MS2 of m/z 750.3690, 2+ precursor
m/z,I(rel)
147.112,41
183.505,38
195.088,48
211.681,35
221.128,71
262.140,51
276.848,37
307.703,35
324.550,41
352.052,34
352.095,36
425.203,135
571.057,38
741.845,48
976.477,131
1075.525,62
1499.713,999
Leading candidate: RFQAMNEVVYDK (prob. 0.90)
Monoisotopic mass: 1498.7238 Da
Precursor error: -0.3 ppm
Matched intensity: 25%
Species: Caenorhabditis elegans
Precursor neutral mass: 1498.723 Da
Annotation: 147.11: y(1) +K | 262.14: y(2) +D | 425.20: y(3) +Y | 976.48: b(8) | 1075.53: b(9) +V | 741.85: precursor-NH3++

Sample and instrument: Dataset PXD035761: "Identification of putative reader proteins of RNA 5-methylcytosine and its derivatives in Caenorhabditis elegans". Material from Caenorhabditis elegans was analysed. Experimental condition: material: whole worm lysate, RNA bait pulldown; time: gravid adult; medium: NGM plates with E. coli HB101. The digesting enzyme was trypsin. The peptides were measured on Q Exactive. The peak lists were processed by MaxQuant, which moves fragments of known charge to their 1+ m/z.